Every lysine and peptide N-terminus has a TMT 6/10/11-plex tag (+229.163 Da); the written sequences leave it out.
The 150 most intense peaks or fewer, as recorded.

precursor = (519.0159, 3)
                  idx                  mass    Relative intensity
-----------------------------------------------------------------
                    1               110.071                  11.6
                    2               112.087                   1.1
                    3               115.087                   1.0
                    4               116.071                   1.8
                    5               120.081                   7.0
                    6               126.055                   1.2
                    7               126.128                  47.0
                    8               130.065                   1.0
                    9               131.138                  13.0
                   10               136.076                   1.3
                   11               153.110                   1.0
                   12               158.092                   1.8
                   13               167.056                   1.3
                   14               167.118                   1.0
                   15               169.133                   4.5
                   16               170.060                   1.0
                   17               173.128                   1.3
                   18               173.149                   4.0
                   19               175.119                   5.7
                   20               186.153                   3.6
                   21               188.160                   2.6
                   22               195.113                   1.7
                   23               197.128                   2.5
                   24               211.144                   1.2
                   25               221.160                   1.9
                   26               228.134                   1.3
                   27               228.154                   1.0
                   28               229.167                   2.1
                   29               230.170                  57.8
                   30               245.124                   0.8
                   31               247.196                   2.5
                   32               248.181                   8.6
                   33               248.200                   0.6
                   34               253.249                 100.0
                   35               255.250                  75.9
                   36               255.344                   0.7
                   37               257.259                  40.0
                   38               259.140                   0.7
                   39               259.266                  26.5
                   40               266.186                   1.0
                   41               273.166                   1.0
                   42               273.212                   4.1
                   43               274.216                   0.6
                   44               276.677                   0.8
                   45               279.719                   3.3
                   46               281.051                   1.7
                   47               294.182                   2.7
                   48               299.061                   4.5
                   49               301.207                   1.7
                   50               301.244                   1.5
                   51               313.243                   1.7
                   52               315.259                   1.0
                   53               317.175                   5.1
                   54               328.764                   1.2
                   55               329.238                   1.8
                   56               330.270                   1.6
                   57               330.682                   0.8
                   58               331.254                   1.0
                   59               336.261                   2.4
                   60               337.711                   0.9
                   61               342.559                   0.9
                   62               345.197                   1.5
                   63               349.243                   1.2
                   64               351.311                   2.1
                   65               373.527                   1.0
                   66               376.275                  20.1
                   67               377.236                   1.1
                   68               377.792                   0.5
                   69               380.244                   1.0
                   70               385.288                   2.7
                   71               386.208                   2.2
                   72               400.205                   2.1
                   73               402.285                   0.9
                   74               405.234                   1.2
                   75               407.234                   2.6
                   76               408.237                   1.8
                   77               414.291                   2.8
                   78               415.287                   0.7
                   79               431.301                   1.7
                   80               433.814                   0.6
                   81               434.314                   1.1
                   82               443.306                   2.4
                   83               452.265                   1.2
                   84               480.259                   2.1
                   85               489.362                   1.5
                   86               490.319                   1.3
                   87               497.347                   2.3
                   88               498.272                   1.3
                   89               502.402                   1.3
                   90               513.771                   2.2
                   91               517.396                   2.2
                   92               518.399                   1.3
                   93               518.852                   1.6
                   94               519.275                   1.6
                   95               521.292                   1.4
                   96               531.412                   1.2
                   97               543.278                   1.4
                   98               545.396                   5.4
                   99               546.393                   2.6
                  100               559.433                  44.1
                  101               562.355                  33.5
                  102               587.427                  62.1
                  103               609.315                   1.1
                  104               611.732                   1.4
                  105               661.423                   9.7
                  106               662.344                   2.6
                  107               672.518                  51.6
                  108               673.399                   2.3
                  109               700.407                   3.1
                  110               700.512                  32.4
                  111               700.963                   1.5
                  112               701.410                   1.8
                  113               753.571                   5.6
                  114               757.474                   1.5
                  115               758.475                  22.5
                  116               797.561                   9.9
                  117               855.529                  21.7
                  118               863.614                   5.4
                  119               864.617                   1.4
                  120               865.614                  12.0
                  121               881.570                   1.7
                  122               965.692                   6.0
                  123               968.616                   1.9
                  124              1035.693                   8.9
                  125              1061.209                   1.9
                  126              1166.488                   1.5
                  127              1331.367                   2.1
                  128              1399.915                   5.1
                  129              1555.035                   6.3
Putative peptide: KLPPVWK (99%)
Modifications: only the fixed ones; Calculated monoisotopic mass: 1554.0266 Da; Precursor mass error: -0.5 ppm; Cleavages seen: 6 of 6; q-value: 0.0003; Order not fixed by the main ion series: none
Matched peaks: 376.275 = y1 +K; 562.355 = y2 +W; 661.423 = y3 +V; 758.475 = y4 +P; 855.529 = y5 +P; 968.616 = y6 +L; 587.427 = b1 +K; 700.512 = b2 +L; 797.561 = b3 +P; 497.347 = b5^2+ +PV; 273.166 = y2-NH3^2+; 559.433 = a1; 672.518 = a2; 1555.035 = precursor; 294.182 = internal-PPV; 480.259 = internal-PPVW; 230.170 = intact tag; 126.128 = reporter; 131.138 = reporter

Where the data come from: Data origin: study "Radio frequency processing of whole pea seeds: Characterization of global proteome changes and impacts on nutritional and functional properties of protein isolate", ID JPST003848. The sample analysed here came from Lathyrus oleraceus subsp. oleraceus. Experimental condition: material: seed protein isolate. Enzyme: trypsin. Acquisition instrument: Q Exactive.